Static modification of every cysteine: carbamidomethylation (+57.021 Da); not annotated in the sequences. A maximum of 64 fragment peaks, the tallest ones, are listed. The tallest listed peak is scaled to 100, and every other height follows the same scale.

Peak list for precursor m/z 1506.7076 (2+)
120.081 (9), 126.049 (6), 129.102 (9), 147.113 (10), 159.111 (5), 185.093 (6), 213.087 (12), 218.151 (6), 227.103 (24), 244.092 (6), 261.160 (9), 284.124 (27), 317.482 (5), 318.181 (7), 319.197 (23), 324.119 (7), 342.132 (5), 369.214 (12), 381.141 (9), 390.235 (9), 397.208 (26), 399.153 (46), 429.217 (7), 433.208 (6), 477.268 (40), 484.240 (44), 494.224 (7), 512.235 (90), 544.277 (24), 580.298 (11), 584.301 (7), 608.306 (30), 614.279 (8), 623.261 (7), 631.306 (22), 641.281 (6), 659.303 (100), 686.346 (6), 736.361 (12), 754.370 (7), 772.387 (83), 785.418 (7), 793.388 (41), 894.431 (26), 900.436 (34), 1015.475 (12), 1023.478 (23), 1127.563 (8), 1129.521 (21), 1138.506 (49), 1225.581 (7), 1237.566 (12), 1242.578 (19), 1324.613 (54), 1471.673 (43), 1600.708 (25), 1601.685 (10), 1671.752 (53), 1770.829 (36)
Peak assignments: immonium F = 120.081, y1-18 = 129.102, y1 = 147.113, a2 = 185.093, b2 = 213.087, y2 = 218.151, int(PE) = 227.103, int(QD) = 244.092, int(LF) = 261.160, int(PEG) = 284.124, int(GLF) = 318.181, y3 = 319.197, b3-18 = 324.119, b3 = 342.132, b4-18 = 381.141, y4 = 390.235, int(PEGL) = 397.208, b4 = 399.153, y5 = 477.268, a5 = 484.240, b5-18 = 494.224, b5 = 512.235, int(PEGLF) = 544.277, y6 = 608.306, a6 = 631.306, b6 = 659.303, y7 = 736.361, b7-18 = 754.370, b7 = 772.387, y8 = 793.388, y9 = 894.431, b8 = 900.436, b9 = 1015.475, y10 = 1023.478, b10 = 1129.521, y11 = 1138.506, b11-17 = 1225.581, y12 = 1237.566, y13 = 1324.613, y14 = 1471.673, y15 = 1600.708, y16 = 1671.752, y17 = 1770.829
Candidate: DPEGLFLQDNIVAEFSVDETGQMSATAK (prob. 99%)
Modifications: none
Chemical formula: C130H202N32O48S
Theoretical neutral mass: 3011.4070 Da
Precursor mass error: -2.1 ppm
Share of listed intensity explained: 90%
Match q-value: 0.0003
Protein: Retinol-binding protein 4 (RBP4, P02753)
Observed mass: 3011.401 Da

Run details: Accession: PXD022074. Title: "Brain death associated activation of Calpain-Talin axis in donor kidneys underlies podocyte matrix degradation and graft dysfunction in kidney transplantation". Sample organism: Homo sapiens. Sample conditions: run type: fraction series; material: kidney cortex biopsy, pooled; fraction: gel slice 20. The digestion used trypsin. Mass spectrometer: Q Exactive HF.